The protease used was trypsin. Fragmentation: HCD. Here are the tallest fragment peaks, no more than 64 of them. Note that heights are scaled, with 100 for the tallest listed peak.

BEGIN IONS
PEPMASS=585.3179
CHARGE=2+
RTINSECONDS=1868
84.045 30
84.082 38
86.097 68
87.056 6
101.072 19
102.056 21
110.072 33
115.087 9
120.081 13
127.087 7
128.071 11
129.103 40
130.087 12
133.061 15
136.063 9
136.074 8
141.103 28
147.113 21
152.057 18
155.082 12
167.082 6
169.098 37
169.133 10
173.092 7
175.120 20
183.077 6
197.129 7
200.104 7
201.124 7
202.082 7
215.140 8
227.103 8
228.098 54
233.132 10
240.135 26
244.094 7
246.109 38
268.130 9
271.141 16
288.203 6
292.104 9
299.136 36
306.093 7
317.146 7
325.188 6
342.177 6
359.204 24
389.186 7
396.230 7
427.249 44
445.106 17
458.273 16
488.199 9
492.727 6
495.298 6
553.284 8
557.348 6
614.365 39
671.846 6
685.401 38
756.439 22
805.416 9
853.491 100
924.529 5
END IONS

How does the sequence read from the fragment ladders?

Since the precursor at m/z 585.3179 has charge 2+, its neutral mass is 1168.621 Da.

We read the y series from the C-terminus, starting from water plus a proton (19.018):
y1 175.120: +156.102 = R
y3 359.204: +184.084 = tentatively P + S, order unknown
y4 458.273: +99.069 = V
y5 557.348: +99.075 = V
y6 614.365: +57.017 = G
y7 685.401: +71.036 = A
y8 756.439: +71.038 = A
y9 853.491: +97.052 = P
y10 924.529: +71.038 = A
MH+ - last y ion: 245.10 = tentatively M + N, order unknown

Beginning at a proton (1.007), read the b ions from the N-terminus:
b? 246.109: +245.102 = tentatively M + N, order unknown
b? 317.146: +71.037 = A

Together the steps give [245.102 Da]APAAGVV[184.084 Da]R, with each open stretch written as its mass.

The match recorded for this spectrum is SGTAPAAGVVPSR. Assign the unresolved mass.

- SGT: calculated 245.101, observed 245.102
- PS: calculated 184.085, observed 184.084
Total: 1168.620 Da calculated, 1168.621 Da from the precursor.

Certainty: 99%
Explained peaks: 175.120 y_1, 200.104 AAG internal, 228.098 b_3-H2O, 240.135 APA internal, 246.109 b_3, 299.136 b_4-H2O, 317.146 b_4, 342.177 y_3-NH3, 359.204 y_3, 427.249 y_9^2, 458.273 y_4, 557.348 y_5, 614.365 y_6, 685.401 y_7, 756.439 y_8, 853.491 y_9, 924.529 y_10